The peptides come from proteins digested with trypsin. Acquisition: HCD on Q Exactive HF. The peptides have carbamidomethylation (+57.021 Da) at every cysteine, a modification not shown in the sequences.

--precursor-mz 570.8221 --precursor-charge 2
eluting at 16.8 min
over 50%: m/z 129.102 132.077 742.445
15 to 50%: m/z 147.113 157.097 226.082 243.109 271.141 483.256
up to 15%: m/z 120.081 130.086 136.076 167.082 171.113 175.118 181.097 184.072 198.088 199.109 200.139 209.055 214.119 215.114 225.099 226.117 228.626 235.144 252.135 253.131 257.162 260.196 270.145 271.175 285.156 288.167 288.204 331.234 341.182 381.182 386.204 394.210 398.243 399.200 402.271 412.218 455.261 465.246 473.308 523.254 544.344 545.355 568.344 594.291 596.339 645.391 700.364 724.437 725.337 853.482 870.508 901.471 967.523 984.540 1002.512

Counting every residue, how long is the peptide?
A total of 12 residues.

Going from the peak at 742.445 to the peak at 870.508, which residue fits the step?
A residue mass of 128.059, that of glutamine (Q), matches the observed gap of 128.063.

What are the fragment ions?
147.11 y1 +K
260.20 y2 +I
331.23 y3 +A
402.27 y4 +A
473.31 y5 +A
544.34 y6 +A
645.39 y7 +T
742.45 y8 +P
870.51 y9 +Q
984.54 y10 +N
157.10 b2 +GV
271.14 b3 +N
399.20 b4 +Q
130.09 y1-NH3
724.44 y8-H2O
853.48 y9-NH3
967.52 y10-NH3
253.13 b3-H2O
129.10 a2
171.11 int(PT-CO)
181.10 int(PT-H2O)
199.11 int(PT)
214.12 int(VN)
215.11 int(NQ-CO)
226.12 int(QP)
243.11 int(NQ)
252.14 int(PTA-H2O)
270.15 int(PTA)
285.16 int(AAAA)
341.18 int(PTAA)
412.22 int(PTAAA)
483.26 int(PTAAAA)

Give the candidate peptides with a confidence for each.
GVNQPTAAAAIK
Match probability: 0.99
Other candidates: n/a